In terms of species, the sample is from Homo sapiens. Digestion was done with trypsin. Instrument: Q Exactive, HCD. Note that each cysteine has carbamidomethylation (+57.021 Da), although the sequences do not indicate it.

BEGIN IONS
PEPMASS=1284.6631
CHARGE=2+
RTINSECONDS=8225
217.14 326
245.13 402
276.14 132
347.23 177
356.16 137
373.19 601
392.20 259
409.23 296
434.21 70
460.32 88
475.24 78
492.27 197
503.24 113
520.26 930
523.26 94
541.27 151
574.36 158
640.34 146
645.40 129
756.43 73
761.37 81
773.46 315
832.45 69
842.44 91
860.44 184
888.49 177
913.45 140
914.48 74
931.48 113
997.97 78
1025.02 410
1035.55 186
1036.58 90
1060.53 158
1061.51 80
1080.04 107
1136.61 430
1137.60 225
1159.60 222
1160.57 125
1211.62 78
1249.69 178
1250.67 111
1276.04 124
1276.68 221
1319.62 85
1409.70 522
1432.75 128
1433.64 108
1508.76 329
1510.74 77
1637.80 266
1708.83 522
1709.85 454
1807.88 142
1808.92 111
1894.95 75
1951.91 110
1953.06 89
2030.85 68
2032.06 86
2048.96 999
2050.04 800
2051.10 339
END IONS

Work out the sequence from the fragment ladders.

Precursor m/z = 1284.6631, charge = 2+, neutral mass = 2567.312 Da.

From a start of water plus a proton (19.018), the y ions read from the C-terminal end:
y 347.23: +328.21 = an unread stretch
y 460.32: +113.09 = L/I
y 574.36: +114.04 = N
y 645.40: +71.04 = A
y 773.46: +128.06 = Q
y 888.49: +115.03 = D
y 1035.55: +147.06 = F
y 1136.61: +101.06 = T
y 1249.69: +113.08 = L/I
y 1409.70: +160.01 = C(+57.02)
y 1508.76: +99.06 = V
y 1894.95: +386.19 = an unread stretch
Last y ion to whole peptide (MH+): 673.37 = an unread stretch

With a proton (1.007) as the starting point, the b ladder from the N-terminus reads:
b2 245.13: +244.12 = tentatively F + P, or L/I + M, order unknown
b3 392.20: +147.07 = F
b4 520.26: +128.06 = Q
b 761.37: +241.11 = an unread stretch
b 860.44: +99.07 = V
b 931.48: +71.04 = A
b 1060.53: +129.05 = E
b 1159.60: +99.07 = V
b 1319.62: +160.02 = C(+57.02)

The complement of y 1894.95 lies 154.12 from b 520.26: an unread stretch
The complement of y 1894.95 lies 86.99 from b 761.37: S

These steps get as far as (244.12 Da)FQ(154.12 Da)SVAEVCLTFDQANL(328.21 Da), leaving the gaps open. L = Leu or Ile.

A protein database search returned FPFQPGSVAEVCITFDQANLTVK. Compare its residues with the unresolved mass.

FP weighs 244.121, for the gap of 244.12.
PG weighs 154.074, for the gap of 154.12.
TVK weighs 328.211, for the gap of 328.21.
Peptide mass: 2567.273 Da (calculated).

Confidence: 0.99
Matched peaks:
ion	m/z
b4	520.26
PFQ internal	373.19
y12	1409.70
y10	1136.61
y19++	1025.02
b2	245.13
y13	1508.76
a2	217.14
y7	773.46
b3	392.20
b11	1159.60
a4	492.27
y9	1035.55
b8	860.44
y11	1249.69
y8	888.49
y3	347.23
y5	574.36
b10	1060.53
PGSVAE internal	541.27
b9-H2O	913.45
FQ internal	276.14
y6	645.40
b4-NH3	503.24
b9	931.48
y20-H2O++	1080.04
b8-H2O	842.44
y4	460.32
y19-NH3	2032.06
b12	1319.62
b7	761.37
y17	1894.95
y7-NH3	756.43
a8	832.45